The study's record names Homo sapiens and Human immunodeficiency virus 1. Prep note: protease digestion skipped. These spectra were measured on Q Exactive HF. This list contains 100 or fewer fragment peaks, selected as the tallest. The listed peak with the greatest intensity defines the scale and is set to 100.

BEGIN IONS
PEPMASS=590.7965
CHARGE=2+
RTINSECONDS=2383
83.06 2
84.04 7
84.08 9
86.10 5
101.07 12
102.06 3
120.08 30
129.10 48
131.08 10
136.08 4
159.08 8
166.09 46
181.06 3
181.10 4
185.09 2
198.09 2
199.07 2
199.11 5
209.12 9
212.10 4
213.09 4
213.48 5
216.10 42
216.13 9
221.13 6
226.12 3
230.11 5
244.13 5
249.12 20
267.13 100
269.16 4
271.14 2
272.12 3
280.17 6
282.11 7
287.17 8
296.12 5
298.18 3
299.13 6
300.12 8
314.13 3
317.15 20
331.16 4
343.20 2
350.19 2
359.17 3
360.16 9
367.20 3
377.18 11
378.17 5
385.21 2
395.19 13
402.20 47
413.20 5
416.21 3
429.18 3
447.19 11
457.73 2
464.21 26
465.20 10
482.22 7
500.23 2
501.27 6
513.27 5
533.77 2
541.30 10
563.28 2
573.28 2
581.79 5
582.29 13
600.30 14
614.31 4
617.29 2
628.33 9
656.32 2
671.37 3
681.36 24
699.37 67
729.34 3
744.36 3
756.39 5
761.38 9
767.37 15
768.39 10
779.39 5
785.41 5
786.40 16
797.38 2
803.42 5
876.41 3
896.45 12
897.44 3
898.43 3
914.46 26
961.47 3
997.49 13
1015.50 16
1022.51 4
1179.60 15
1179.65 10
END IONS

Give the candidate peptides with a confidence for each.
ASKDPTVSQTF
Probability correct: 99%
Lower-ranked matches: none in contention

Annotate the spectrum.
166.09 is y1; 267.13 is y2; 395.19 is y3; 482.22 is y4; 779.39 is y7; 1022.51 is y9; 159.08 is b2; 287.17 is b3; 402.20 is b4; 600.30 is b6; 699.37 is b7; 350.19 is b7^2; 786.40 is b8; 914.46 is b9; 457.73 is b9^2; 1015.50 is b10; 249.12 is y2-H2O; 377.18 is y3-H2O; 378.17 is y3-NH3; 464.21 is y4-H2O; 465.20 is y4-NH3; 563.28 is y5-H2O; 761.38 is y7-H2O; 876.41 is y8-H2O; 269.16 is b3-H2O; 681.36 is b7-H2O; 768.39 is b8-H2O; 896.45 is b9-H2O; 897.44 is b9-NH3; 997.49 is b10-H2O; 131.08 is a2; 671.37 is a7; 581.79 is prec-H2O^2; 181.10 is PT-H2O internal; 185.09 is DP-CO internal; 198.09 is SQ-H2O internal; 199.11 is PT internal; 212.10 is QT-H2O internal; 213.09 is DP internal; 216.10 is SQ internal; 216.13 is SK internal; 230.11 is QT internal; 244.13 is KD internal; 280.17 is PTV-H2O internal; 296.12 is DPT-H2O internal; 298.18 is PTV internal; 299.13 is SQT-H2O internal; 314.13 is DPT internal; 317.15 is SQT internal; 331.16 is SKD internal; 385.21 is PTVS internal; 413.20 is DPTV internal; 416.21 is TVSQ internal; 513.27 is PTVSQ internal; 614.31 is PTVSQT internal; 84.04 is imm Q-NH3; 84.08 is imm K-NH3; 101.07 is imm Q; 120.08 is imm F

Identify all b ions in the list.
b2, b3, b4, b6, b7, b8, b9 and b10.

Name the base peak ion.
The ion y2 accounts for m/z 267.13: the last 2 residues (TF), charge 1+.

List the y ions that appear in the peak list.
y1, y2, y3, y4, y7 and y9.